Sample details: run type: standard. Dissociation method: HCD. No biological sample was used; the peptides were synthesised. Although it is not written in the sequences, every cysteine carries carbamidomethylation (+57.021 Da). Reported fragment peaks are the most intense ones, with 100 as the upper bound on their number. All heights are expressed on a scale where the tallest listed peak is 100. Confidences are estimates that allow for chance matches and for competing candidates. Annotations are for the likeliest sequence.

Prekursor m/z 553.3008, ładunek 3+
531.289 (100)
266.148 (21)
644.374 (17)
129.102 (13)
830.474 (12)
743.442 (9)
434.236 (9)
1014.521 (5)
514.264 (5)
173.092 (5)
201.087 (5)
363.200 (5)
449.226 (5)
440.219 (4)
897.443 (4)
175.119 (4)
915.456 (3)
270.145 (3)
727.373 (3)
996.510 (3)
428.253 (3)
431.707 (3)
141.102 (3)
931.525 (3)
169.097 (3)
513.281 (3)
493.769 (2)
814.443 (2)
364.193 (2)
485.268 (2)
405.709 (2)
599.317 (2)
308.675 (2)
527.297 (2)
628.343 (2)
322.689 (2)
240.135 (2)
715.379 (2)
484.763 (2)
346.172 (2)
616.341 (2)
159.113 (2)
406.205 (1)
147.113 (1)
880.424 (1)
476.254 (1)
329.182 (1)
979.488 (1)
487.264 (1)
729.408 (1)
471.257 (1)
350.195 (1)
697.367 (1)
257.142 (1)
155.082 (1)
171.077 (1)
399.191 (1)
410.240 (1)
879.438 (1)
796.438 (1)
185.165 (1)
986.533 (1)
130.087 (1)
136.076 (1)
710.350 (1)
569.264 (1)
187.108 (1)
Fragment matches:
175.119	y1+
363.200	y3+
434.236	y4+
531.289	y5+
266.148	y5++
644.374	y6+
322.689	y6++
743.442	y7+
830.474	y8+
931.525	y9+
729.408	y14++
201.087	b2+
329.182	b3+
428.253	b4+
485.268	b5+
599.317	b6+
727.373	b7+
364.193	b7++
915.456	b9+
1014.521	b10+
346.172	y3-NH3+
513.281	y5-H2O+
514.264	y5-NH3+
257.142	y5-H2O++
410.240	b4-H2O+
710.350	b7-NH3+
405.709	b8-H2O++
406.205	b8-NH3++
897.443	b9-H2O+
449.226	b9-H2O++
996.510	b10-H2O+
173.092	a2+
986.533	a10+
141.102	internal PA-CO
159.113	internal SV-CO
169.097	internal PA
187.108	internal SV
270.145	internal PAT
Top candidate: AEKVGNQTSVIPATSR
Confidence: 99%
Molecular formula: C69H120N22O25
Theoretical neutral mass: 1656.8795 Da
Neutral mass: 1656.881 Da
Residues the ladder does not order: A1-E2, T14-S15